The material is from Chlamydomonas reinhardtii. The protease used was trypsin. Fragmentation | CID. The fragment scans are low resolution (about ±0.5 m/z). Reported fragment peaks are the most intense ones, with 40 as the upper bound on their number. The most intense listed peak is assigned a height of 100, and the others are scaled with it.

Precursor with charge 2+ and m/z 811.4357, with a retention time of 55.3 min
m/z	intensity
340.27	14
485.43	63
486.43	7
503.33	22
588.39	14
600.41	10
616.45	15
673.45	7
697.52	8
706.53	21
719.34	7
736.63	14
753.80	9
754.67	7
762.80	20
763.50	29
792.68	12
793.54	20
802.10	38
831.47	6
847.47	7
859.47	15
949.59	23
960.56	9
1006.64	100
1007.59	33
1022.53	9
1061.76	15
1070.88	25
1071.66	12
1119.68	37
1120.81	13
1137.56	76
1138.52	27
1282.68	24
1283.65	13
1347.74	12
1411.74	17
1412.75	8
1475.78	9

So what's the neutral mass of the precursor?
M = (m/z − 1.00728) × 2 = 1620.857 Da.

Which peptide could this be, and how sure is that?
PLEYLGWYDPLKK
Estimated probability: 0.99

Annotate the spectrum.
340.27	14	b3
485.43	63	y4
486.43	7	y4 iso1
503.33	22	b4
588.39	14	a5
600.41	10	y5
616.45	15	b5
673.45	7	b6
697.52	8	y11-H2O++
706.53	21	y11++
719.34	7	n/a
736.63	14	n/a
753.80	9	n/a
754.67	7	n/a
762.80	20	n/a
763.50	29	y6
792.68	12	n/a
793.54	20	n/a
802.10	38	prec-H2O++
831.47	6	a7
847.47	7	n/a
859.47	15	b7
949.59	23	y7
960.56	9	n/a
1006.64	100	y8
1007.59	33	y8 iso1
1022.53	9	b8
1061.76	15	n/a
1070.88	25	n/a
1071.66	12	n/a
1119.68	37	y9
1120.81	13	y9 iso1
1137.56	76	b9
1138.52	27	b9 iso1
1282.68	24	y10
1283.65	13	y10 iso1
1347.74	12	b11
1411.74	17	y11
1412.75	8	y11 iso1
1475.78	9	b12

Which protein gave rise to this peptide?
30S ribosomal protein S16, chloroplastic (CHLRE_12g494450v5, A8JDN8), residues 67 to 79.

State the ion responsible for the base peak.
m/z 1006.64 is assigned as y8, that is, the last 8 residues (GWYDPLKK), charge 1+.